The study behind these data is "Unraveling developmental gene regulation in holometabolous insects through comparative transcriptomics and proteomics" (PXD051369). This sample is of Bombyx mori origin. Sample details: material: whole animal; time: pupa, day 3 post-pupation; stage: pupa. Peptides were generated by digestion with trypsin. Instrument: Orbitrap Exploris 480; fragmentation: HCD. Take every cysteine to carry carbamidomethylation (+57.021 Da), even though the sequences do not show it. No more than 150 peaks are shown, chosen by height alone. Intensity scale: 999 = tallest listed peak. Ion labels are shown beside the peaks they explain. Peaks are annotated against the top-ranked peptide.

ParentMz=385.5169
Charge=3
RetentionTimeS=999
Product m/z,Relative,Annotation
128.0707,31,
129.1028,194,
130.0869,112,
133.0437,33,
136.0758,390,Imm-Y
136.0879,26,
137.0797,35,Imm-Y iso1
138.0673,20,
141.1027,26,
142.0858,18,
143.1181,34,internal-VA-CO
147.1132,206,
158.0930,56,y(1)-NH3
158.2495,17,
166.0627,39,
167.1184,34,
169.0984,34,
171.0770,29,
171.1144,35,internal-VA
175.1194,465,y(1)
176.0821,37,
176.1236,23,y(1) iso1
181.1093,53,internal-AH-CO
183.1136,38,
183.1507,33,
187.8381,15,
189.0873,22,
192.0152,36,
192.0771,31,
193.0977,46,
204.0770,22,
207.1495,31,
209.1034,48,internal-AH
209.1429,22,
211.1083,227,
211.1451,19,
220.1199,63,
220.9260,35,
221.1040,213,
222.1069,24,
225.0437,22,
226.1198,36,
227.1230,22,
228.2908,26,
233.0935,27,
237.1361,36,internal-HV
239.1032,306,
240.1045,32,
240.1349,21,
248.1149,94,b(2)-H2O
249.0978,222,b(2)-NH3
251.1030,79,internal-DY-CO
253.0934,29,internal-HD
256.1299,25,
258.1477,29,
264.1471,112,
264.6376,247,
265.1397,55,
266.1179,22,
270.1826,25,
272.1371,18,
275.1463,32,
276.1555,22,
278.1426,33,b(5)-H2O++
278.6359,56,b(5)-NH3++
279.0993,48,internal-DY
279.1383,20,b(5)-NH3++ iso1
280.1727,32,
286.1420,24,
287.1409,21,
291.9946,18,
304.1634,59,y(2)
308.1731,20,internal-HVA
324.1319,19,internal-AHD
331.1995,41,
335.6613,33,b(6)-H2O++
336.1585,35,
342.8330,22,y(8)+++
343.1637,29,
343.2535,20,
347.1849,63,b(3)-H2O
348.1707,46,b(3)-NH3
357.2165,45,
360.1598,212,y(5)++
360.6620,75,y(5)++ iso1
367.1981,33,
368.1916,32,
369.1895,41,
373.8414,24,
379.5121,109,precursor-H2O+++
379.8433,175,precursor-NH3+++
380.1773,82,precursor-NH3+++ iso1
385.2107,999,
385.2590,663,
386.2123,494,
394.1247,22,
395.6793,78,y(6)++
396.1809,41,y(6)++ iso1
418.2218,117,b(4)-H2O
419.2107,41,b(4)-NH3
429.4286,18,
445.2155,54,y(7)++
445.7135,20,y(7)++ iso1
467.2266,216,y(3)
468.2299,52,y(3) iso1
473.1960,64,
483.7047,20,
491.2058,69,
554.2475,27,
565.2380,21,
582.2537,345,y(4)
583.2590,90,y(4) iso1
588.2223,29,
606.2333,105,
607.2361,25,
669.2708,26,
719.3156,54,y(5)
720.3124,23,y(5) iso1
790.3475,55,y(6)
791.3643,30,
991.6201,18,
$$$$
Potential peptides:
1. QHVAHDYER [99%]
Mods: none; Formula: C49H71N17O16; Share of listed intensity explained: 40%; Bond coverage: 8 of 8; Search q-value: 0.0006; Precursor neutral mass: 1153.529 Da